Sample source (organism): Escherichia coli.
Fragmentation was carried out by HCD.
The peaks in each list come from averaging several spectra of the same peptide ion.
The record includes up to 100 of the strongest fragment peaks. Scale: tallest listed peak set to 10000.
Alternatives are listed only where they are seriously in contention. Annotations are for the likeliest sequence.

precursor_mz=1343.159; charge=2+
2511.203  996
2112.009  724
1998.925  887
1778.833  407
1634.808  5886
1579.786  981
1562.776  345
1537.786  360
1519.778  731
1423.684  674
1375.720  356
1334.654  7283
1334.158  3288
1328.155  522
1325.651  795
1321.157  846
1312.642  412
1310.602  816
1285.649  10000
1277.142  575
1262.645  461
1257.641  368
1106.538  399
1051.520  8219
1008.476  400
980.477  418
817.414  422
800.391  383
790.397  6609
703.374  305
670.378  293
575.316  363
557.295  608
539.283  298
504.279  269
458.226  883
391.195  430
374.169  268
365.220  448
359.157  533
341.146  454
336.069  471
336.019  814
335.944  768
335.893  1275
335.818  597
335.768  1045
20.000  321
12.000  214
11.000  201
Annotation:
* 391.195 = y3
* 504.279 = y4
* 575.316 = y5
* 703.374 = y6
* 817.414 = y7
* 980.477 = y8
* 1051.520 = y9
* 1310.602 = y12
* 1423.684 = y13
* 1579.786 = y14
* 790.397 = y14²⁺
* 1008.476 = y18²⁺
* 1285.649 = y24²⁺
* 359.157 = b4
* 458.226 = b5
* 557.295 = b6
* 670.378 = b7
* 1106.538 = b11
* 1262.645 = b12
* 1375.720 = b13
* 1519.778 = b15
* 1634.808 = b16
* 2511.203 = b24
* 374.169 = y3-NH3
* 800.391 = y7-NH3
* 1778.833 = y16-NH3
* 1998.925 = y18-NH3
* 2112.009 = y19-NH3
* 1277.142 = y24-NH3²⁺
* 341.146 = b4-H2O
* 539.283 = b6-H2O
* 1334.158 = parent-H2O²⁺
* 1334.654 = parent-NH3²⁺
Potential peptides: {"DGSVVVLGYTDRIGSDAYNQALSER": 0.99}
Modified residues: none
Intensity explained: 85%
Backbone bonds with an ion: 17 of 24
Residues the ladder does not order: G2-V4, G8-D11, G14-S15, S23-E24